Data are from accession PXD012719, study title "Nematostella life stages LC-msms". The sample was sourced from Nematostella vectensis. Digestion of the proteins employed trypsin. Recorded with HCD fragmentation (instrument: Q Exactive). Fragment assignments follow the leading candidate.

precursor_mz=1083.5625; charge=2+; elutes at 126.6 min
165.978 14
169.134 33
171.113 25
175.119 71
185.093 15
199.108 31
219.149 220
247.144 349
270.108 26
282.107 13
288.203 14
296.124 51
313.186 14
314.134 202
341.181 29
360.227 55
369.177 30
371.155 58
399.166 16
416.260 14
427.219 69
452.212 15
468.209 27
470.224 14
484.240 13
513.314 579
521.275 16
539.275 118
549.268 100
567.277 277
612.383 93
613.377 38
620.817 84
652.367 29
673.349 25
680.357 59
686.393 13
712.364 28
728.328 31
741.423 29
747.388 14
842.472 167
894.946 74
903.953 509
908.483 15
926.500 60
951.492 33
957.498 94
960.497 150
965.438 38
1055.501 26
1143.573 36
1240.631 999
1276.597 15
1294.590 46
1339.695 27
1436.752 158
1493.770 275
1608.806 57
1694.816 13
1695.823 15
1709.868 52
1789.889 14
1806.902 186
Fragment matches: 1240.631 is y11 | 513.314 is y5 | 903.953 is y17^2 | 247.144 is b2 | 567.277 is int(PTDGPV) | 1493.770 is y14 | 219.149 is a2 | 314.134 is int(PTD) | 1806.902 is y17 | 842.472 is y8 | 1436.752 is y13 | 960.497 is y18^2 | 957.498 is y9 | 612.383 is y6 | 620.817 is y11^2 | 894.946 is y17-H2O^2 | 175.119 is y1 | 427.219 is int(LPTD) | 926.500 is b9 | 371.155 is int(PTDG) | 1608.806 is y15 | 360.227 is b3 | 1709.868 is y16 | 296.124 is int(PTD-H2O) | 1143.573 is y10 | 951.492 is y18-H2O^2 | 199.108 is int(PT) | 728.328 is int(PWDTEV) | 369.177 is int(DGPV) | 741.423 is y7 | 712.364 is b7-H2O | 468.209 is int(PTDGP) | 1339.695 is y12 | 270.108 is int(DGP) | 171.113 is int(PT-CO) | 673.349 is b6 | 399.166 is int(PWD) | 908.483 is b9-H2O | 288.203 is y2 | 747.388 is y14^2 | 416.260 is y4 | 1789.889 is b17-H2O
Peptide matches: {"FVLPTDGPVPWDTEVPGAIR": "almost certain"}
Formula: C101H152N24O29
Calculated mass: 2165.1157 Da
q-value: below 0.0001
Source protein: Protein OSCP1 (NEMVEDRAFT_v1g129196, A7SRX4)
Residues: 188-207
Order not shown by the fragments: F1-V2, G17-A18